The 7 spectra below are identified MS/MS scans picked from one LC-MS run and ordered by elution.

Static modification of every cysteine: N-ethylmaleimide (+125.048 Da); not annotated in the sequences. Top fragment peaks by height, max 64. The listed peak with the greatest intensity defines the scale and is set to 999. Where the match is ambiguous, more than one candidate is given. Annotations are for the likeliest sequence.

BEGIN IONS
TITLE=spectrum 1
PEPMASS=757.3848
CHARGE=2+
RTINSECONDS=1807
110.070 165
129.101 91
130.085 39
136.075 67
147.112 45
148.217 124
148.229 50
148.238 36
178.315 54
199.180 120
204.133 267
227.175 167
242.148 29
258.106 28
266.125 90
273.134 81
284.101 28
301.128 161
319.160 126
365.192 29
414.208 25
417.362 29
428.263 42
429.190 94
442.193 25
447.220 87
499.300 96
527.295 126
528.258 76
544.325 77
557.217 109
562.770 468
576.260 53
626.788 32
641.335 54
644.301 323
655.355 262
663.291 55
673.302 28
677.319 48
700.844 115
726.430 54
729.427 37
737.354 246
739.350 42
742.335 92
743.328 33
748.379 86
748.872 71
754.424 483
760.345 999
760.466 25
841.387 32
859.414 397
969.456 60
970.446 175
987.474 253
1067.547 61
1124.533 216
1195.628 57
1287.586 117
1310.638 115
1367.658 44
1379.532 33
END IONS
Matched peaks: 147.112 [y1 +K], 204.133 [y2 +G], 319.160 [y3 +D], 447.220 [y4 +Q], 576.260 [y5 +E], 663.291 [y6 +S], 760.345 [y7 +P], 859.414 [y8 +V], 987.474 [y9 +Q], 1124.533 [y10 +H], 562.770 [y10++], 1287.586 [y11 +Y], 644.301 [y11++], 700.844 [y12++ +L], 227.175 [b2 +LL], 527.295 [b4 +YH], 655.355 [b5 +Q], 754.424 [b6 +V], 1067.547 [b9 +PSE], 1310.638 [b11 +QD], 1367.658 [b12 +G], 129.101 [y1-H2O], 130.085 [y1-NH3], 742.335 [y7-H2O], 743.328 [y7-NH3], 969.456 [y9-H2O], 970.446 [y9-NH3], 199.180 [a2], 499.300 [a4], 726.430 [a6], 748.379 [parent-H2O++], 748.872 [parent-NH3++], 258.106 [internal EQ], 266.125 [internal HQ], 273.134 [internal YH-CO], 301.128 [internal YH], 365.192 [internal HQV], 429.190 [internal YHQ], 442.193 [internal PSEQ], 528.258 [internal YHQV], 557.217 [internal PSEQD], 110.070 [immonium H], 136.075 [immonium Y]
Possible identities:
#1 LLYHQVPSEQDGK: 99%
Error: -1.5 ppm | Neutral mass: 1512.755 Da

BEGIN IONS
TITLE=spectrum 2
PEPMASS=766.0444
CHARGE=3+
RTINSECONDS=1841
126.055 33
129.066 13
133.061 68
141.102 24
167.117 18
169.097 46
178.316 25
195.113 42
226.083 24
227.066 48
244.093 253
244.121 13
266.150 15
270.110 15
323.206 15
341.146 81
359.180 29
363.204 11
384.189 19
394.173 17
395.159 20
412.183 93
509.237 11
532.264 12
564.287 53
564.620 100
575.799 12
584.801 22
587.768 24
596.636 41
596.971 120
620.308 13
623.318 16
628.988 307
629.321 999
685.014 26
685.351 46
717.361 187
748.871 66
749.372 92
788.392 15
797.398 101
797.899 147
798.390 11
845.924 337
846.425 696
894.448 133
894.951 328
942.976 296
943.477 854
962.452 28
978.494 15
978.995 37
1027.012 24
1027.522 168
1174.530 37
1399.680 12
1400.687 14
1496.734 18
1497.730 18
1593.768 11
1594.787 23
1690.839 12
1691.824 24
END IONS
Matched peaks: 359.180 [y7++], 788.392 [y8 +A], 962.452 [y10 +SS], 1174.530 [y12 +PD], 587.768 [y12++], 1399.680 [y14 +PK], 1496.734 [y15 +P], 748.871 [y15++], 797.398 [y16++ +P], 1690.839 [y17 +P], 845.924 [y17++], 894.448 [y18++ +P], 942.976 [y19++ +P], 978.494 [y20++ +A], 1027.012 [y21++ +P], 685.014 [y21+++], 244.093 [b2 +DQ], 341.146 [b3 +P], 412.183 [b4 +A], 509.237 [b5 +P], 226.083 [b2-H2O], 227.066 [b2-NH3], 394.173 [b4-H2O], 395.159 [b4-NH3], 384.189 [a4], 266.150 [internal PAP], 323.206 [internal PPK], 363.204 [internal PAPP], 685.351 [y21+++ M+1], 749.372 [y15++ M+1], 797.899 [y16++ M+1], 1400.687 [y14 M+1], 1497.730 [y15 M+1]
Possible identities:
#1 DQPAPPPPPPKPDSSAPSSSSPR: 99%
Error: -0.8 ppm | Protein's organism: Rhodotorula toruloides | Neutral mass: 2295.111 Da

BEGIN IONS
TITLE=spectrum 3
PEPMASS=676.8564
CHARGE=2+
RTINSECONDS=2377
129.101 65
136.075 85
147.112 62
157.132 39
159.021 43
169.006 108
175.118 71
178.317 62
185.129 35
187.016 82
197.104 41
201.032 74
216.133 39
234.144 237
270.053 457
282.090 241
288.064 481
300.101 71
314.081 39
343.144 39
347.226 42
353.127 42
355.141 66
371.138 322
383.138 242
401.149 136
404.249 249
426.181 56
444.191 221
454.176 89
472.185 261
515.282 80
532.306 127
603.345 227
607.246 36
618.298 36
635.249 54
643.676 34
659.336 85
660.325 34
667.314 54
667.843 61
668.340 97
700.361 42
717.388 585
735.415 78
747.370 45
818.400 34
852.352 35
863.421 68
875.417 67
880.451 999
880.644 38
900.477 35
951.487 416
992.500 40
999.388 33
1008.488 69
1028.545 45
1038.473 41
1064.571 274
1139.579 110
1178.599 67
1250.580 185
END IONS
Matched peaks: 175.118 [y1 +R], 735.415 [y6], 992.500 [y8 +QE], 1139.579 [y9 +F], 618.298 [b5], 1008.488 [b8 +YQV], 1178.599 [b10 +IG], 197.104 [b2-NH3], 667.843 [parent-H2O++], 668.340 [parent-NH3++], 136.075 [immonium Y]
Possible identities:
#1 GRFQEYQVIGR: 90%
Error: -1.1 ppm | Neutral mass: 1351.698 Da

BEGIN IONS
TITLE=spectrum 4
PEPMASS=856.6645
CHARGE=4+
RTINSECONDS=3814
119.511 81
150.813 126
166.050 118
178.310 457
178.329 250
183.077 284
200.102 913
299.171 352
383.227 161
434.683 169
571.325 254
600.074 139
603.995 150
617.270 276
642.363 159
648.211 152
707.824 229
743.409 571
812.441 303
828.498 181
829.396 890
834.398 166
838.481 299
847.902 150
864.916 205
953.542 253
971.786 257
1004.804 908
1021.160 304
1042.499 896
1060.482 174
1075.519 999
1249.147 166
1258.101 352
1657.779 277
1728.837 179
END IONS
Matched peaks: 617.270 [y9++], 1657.779 [y13], 829.396 [y13++], 1728.837 [y14 +A], 864.916 [y14++], 1060.482 [y18++], 1258.101 [y22++], 971.786 [y25+++ +M[Oxidation]NH], 1004.804 [y26+++ +V], 1042.499 [y27+++ +I], 1075.519 [y28+++ +V], 200.102 [b2 +AQ], 299.171 [b3 +V], 183.077 [b2-NH3]
Possible identities:
#1 AQVIVM[Oxidation]NHPGQIGNGYAPVLDCHTAHIACK: 90%
Error: -1.0 ppm | Neutral mass: 3422.629 Da

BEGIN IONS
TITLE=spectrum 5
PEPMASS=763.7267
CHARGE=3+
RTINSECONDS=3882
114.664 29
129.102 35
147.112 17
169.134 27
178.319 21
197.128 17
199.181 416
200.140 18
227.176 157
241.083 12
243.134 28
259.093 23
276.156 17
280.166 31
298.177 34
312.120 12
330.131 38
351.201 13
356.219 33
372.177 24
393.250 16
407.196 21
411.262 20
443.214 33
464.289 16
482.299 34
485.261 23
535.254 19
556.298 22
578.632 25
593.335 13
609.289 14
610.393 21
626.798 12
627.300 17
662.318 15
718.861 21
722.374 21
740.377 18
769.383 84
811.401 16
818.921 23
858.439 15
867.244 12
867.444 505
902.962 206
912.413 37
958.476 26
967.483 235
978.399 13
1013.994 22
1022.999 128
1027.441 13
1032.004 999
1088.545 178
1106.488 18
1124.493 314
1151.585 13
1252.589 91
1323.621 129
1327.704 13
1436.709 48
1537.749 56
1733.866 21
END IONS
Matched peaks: 147.112 [y1 +K], 276.156 [y2 +E], 407.196 [y3 +M], 535.254 [y4 +Q], 912.413 [y7 +TFE], 1027.441 [y8 +D], 1124.493 [y9 +P], 1252.589 [y10 +K], 626.798 [y10++], 1323.621 [y11 +A], 662.318 [y11++], 1436.709 [y12 +I], 718.861 [y12++], 1537.749 [y13 +T], 769.383 [y13++], 818.921 [y14++ +V], 1733.866 [y15 +P], 867.444 [y15++], 902.962 [y16++ +A], 967.483 [y17++ +E], 1032.004 [y18++ +E], 1088.545 [y19++ +I], 227.176 [b2 +II], 356.219 [b3 +E], 485.261 [b4 +E], 556.298 [b5 +A], 129.102 [y1-H2O], 1106.488 [y9-H2O], 858.439 [y15-H2O++], 958.476 [y17-H2O++], 1022.999 [y18-H2O++], 199.181 [a2], 169.134 [internal PV-CO], 197.128 [internal PV], 200.140 [internal AK], 241.083 [internal EE-H2O], 243.134 [internal IE], 259.093 [internal EE], 280.166 [internal PVT-H2O], 298.177 [internal PVT], 312.120 [internal EEA-H2O], 330.131 [internal EEA], 372.177 [internal IEE], 411.262 [internal PVTI], 443.214 [internal IEEA], 482.299 [internal PVTIA], 610.393 [internal PVTIAK], 627.300 [y10++ M+1]
Possible identities:
#1 IIEEAPVTIAKPDTFEQMEK: 99%
Error: -1.2 ppm | Neutral mass: 2288.158 Da

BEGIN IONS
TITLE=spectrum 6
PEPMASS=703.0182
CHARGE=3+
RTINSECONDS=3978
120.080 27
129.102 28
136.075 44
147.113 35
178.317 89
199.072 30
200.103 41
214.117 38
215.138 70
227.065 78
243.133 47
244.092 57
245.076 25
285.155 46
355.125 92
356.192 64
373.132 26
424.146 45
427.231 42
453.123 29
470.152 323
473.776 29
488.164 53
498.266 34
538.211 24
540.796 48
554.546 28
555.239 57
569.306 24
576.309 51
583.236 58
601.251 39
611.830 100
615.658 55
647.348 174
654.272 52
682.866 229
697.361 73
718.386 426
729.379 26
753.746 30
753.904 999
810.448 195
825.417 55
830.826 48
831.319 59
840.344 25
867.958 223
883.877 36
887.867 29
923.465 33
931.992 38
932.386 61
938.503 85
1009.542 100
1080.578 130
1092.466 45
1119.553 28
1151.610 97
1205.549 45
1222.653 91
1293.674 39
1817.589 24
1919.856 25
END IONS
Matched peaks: 147.113 [y1 +K], 697.361 [y6], 825.417 [y7 +Q], 938.503 [y8 +L], 1009.542 [y9 +A], 1080.578 [y10 +A], 540.796 [y10++], 1151.610 [y11 +A], 576.309 [y11++], 1222.653 [y12 +A], 611.830 [y12++], 647.348 [y13++ +A], 682.866 [y14++ +A], 718.386 [y15++ +A], 753.904 [y16++ +A], 810.448 [y17++ +I], 867.958 [y18++ +D], 931.992 [y19++ +Q], 245.076 [b2 +ED], 373.132 [b3 +Q], 488.164 [b4 +D], 601.251 [b5 +I], 129.102 [y1-H2O], 923.465 [y19-NH3++], 227.065 [b2-H2O], 355.125 [b3-H2O], 470.152 [b4-H2O], 583.236 [b5-H2O], 654.272 [b6-H2O], 214.117 [internal AAA], 244.092 [internal DQ], 285.155 [internal AAAA]
Possible identities:
#1 EDQDIAAAAAAAALQHGDQLK: 99%
Error: -0.7 ppm | Neutral mass: 2106.033 Da

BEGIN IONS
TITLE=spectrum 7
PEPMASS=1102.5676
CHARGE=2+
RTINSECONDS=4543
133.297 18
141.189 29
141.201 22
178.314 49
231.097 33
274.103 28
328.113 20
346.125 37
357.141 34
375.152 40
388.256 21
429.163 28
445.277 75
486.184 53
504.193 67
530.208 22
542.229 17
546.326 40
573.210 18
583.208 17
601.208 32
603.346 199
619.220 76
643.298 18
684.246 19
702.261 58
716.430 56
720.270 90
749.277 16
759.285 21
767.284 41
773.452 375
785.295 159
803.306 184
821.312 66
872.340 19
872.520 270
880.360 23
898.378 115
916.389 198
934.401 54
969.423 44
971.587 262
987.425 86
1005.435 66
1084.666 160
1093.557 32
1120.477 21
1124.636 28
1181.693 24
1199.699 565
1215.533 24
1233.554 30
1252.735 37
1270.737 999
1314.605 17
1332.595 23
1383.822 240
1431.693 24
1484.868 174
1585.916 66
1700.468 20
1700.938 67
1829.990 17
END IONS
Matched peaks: 388.256 [y3 +QIK], 445.277 [y4 +G], 546.326 [y5 +T], 603.346 [y6 +G], 716.430 [y7 +L], 773.452 [y8 +G], 872.520 [y9 +V], 971.587 [y10 +V], 1084.666 [y11 +L], 1199.699 [y12 +D], 1270.737 [y13 +A], 1383.822 [y14 +I], 1484.868 [y15 +T], 1585.916 [y16 +T], 1700.938 [y17 +D], 1829.990 [y18 +E], 274.103 [b3 +SGE], 375.152 [b4 +T], 504.193 [b5 +E], 619.220 [b6 +D], 720.270 [b7 +T], 821.312 [b8 +T], 934.401 [b9 +I], 1005.435 [b10 +A], 1233.554 [b12 +DL], 1431.693 [b14 +VV], 1181.693 [y12-H2O], 1252.735 [y13-H2O], 357.141 [b4-H2O], 486.184 [b5-H2O], 601.208 [b6-H2O], 702.261 [b7-H2O], 803.306 [b8-H2O], 916.389 [b9-H2O], 987.425 [b10-H2O], 1215.533 [b12-H2O], 1314.605 [b13-H2O], 1093.557 [parent-H2O++], 231.097 [internal ET], 328.113 [internal TED-H2O], 346.125 [internal TED]
Possible identities:
#1 SGETEDTTIADLVVGLGTGQIK: 99%
Error: -0.6 ppm | Neutral mass: 2203.121 Da

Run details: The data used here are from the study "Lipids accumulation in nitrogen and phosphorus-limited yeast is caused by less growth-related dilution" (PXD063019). Species in the dataset: Yarrowia lipolytica and Rhodotorula toruloides. Cryomilled cells lysed in SDS, reduced, NEM-alkylated, methanol-chloroform precipitated, UPS2 spiked, LysC/trypsin digested, medium-pH reverse-phase fractionated into 24 fractions; label-free DDA on nLC-1200 with Orbitrap Fusion Lumos, 90-min gradient. The sample was digested using trypsin. The peptide ions were fragmented by HCD.